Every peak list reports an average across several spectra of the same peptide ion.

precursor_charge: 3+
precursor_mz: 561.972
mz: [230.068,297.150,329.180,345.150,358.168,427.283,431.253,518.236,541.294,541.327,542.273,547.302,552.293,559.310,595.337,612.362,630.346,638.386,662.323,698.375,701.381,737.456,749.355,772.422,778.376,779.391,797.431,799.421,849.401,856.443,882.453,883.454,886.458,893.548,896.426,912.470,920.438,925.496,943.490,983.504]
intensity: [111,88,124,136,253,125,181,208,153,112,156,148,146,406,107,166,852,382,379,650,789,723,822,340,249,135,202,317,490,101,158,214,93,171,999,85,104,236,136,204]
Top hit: LLVTNAEGNAAAQAAAAK
Reliability: confident, 99%
Other candidates: none in contention
PTMs: none | Elemental formula: C71H122N22O25 | Calculated monoisotopic mass: 1682.8951 Da | Backbone bonds with an ion: 10 of 17 | Order not shown by the fragments: L1-T4, A14-K18
Ions assigned: b4+ (427.283); y5+ (431.253); b5+ (541.327); y6+ (559.310); b6-NH3+ (595.337); b6+ (612.362); y7+ (630.346); y8+ (701.381); y9+ (772.422); y10+ (886.458); b9+ (912.470); y11+ (943.490); b10+ (983.504)

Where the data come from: Derived from Zea mays. Fragmentation technique: CID.